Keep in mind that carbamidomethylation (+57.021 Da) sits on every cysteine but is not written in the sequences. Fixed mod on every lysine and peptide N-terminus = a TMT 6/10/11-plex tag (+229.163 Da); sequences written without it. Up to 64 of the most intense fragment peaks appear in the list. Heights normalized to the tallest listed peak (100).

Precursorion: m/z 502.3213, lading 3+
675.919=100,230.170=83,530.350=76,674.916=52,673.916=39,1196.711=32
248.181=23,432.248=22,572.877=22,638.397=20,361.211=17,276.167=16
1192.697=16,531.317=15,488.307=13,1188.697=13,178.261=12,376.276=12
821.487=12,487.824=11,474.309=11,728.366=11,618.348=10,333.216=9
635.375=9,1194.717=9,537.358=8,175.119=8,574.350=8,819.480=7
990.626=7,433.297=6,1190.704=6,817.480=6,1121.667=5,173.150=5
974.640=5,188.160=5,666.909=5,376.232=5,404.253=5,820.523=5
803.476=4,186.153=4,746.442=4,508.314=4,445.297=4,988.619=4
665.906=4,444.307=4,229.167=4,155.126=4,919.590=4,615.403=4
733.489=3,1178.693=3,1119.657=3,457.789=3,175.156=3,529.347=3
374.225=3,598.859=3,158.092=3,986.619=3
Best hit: MAVSKPGK, near certain, 99%
Modified residues: only the fixed ones
Molecular formula: C59[13C]12H124N13[15N]3O16S
Explained intensity: 38%
Bonds covered: 7 of 7
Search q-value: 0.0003
Fragment matches:
mz,ion
376.28,y1
433.30,y2
530.35,y3
444.31,y4²⁺
974.64,y5
487.82,y5²⁺
537.36,y6²⁺
572.88,y7²⁺
361.21,b1
432.25,b2
531.32,b3
618.35,b4
488.31,b5²⁺
333.22,a1
404.25,a2
615.40,internal AVSK
230.17,whole tag

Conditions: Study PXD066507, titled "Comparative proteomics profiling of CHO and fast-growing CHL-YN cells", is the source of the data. This one is from Cricetulus griseus. The sample: tmt channels: CHO-K1-IgG cells, CHL-YN-IgG cells, lung tissue (triplicates); fraction: 23. The proteins were cleaved with trypsin. Instrument: Orbitrap Fusion Lumos; fragmentation: HCD.